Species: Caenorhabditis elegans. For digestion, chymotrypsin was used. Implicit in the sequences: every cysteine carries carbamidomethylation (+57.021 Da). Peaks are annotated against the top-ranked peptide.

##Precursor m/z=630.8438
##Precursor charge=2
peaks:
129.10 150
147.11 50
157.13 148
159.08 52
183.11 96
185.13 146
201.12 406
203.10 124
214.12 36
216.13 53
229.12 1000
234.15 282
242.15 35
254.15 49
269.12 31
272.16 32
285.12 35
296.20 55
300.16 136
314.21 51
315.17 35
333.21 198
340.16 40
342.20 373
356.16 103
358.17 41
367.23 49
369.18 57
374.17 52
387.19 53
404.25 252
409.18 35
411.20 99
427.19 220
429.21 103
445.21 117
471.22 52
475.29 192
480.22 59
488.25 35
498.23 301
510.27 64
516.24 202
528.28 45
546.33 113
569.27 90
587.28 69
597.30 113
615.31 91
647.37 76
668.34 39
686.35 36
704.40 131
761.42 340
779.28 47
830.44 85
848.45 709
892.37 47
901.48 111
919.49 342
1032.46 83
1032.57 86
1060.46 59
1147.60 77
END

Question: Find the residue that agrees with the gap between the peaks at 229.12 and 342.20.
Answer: Difference 113.08, in line with leucine or isoleucine (L/I) (residue mass 113.08).

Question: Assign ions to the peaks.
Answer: {"147.11": "y1", "234.15": "y2", "333.21": "y3", "404.25": "y4", "475.29": "y5", "546.33": "y6", "647.37": "y7", "704.40": "y8", "761.42": "y9", "848.45": "y10", "919.49": "y11", "1032.57": "y12", "1147.60": "y13", "229.12": "b2", "342.20": "b3", "129.10": "y1-H2O", "216.13": "y2-H2O", "830.44": "y10-H2O", "901.48": "y11-H2O", "201.12": "a2", "314.21": "a3", "157.13": "LA-CO internal", "159.08": "AS internal", "185.13": "LA internal", "214.12": "AAA internal", "242.15": "AAV internal", "254.15": "LAS-H2O internal", "272.16": "LAS internal", "300.16": "DLA internal", "315.17": "TAAA internal", "387.19": "DLAS internal"}

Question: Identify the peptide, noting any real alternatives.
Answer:
* IDLASGGTAAAVSK	99%